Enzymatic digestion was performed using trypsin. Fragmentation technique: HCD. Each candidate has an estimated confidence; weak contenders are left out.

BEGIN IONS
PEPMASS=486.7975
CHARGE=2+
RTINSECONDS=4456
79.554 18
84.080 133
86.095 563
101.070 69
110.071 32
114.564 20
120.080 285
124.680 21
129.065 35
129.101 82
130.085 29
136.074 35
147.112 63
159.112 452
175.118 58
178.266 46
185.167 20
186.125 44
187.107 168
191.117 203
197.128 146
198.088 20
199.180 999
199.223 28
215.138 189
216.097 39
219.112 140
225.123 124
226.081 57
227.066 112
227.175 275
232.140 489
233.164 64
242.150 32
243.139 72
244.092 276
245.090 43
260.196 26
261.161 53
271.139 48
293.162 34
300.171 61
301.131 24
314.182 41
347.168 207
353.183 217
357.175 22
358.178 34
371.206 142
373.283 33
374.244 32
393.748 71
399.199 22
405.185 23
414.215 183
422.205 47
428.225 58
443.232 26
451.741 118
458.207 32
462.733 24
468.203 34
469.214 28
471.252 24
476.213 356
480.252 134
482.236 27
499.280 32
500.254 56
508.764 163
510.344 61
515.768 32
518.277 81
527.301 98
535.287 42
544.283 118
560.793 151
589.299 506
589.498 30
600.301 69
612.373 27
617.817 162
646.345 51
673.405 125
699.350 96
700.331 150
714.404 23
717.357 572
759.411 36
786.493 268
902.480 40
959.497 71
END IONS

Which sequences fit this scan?
SVLYHILK
Probability correct: 99%
Competing matches: none

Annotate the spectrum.
- 84.08: imm. K-NH3
- 86.10: imm. L/I
- 110.07: imm. H
- 129.10: y1-H2O
- 130.09: y1-NH3
- 136.07: imm. Y
- 147.11: y1
- 159.11: a2
- 187.11: b2
- 260.20: y2
- 373.28: y3
- 393.75: y6²⁺
- 510.34: y4
- 673.41: y5
- 786.49: y6

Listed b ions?
b2.

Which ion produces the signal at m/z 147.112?
Ion y1 is the peak at m/z 147.112: the last residue (K), charge 1+.

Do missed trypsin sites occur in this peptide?
Missed sites: 0.

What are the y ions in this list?
y1, y2, y3, y4, y5 and y6.